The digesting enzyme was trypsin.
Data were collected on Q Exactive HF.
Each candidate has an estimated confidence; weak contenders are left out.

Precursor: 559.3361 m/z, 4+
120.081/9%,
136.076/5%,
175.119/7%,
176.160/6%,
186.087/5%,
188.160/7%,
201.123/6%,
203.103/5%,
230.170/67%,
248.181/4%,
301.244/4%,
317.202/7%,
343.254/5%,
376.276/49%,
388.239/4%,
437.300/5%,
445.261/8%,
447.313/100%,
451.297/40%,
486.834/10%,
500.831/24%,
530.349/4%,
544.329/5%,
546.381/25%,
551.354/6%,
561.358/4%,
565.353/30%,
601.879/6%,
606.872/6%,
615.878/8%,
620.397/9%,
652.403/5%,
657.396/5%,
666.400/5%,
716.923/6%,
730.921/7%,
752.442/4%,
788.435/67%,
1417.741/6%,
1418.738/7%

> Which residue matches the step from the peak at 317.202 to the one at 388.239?
A difference of 71.037 is observed; it matches alanine (A), residue mass 71.037.

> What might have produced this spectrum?
[TMT6plex]-SAGVK[TMT6plex]VETTEDLVAK[TMT6plex], probability 99%

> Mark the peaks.
376.276 = y1; 447.313 = y2; 546.381 = y3; 317.202 = b1; 388.239 = b2; 445.261 = b3; 544.329 = b4; 451.297 = b5^2+; 500.831 = b6^2+; 565.353 = b7^2+; 615.878 = b8^2+; 666.400 = b9^2+; 730.921 = b10^2+; 788.435 = b11^2+; 606.872 = b8-18^2+; 657.396 = b9-18^2+; 203.103 = TT internal; 230.170 = cleaved tag

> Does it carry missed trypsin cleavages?
Missed cleavages: 1; C-terminal to K5.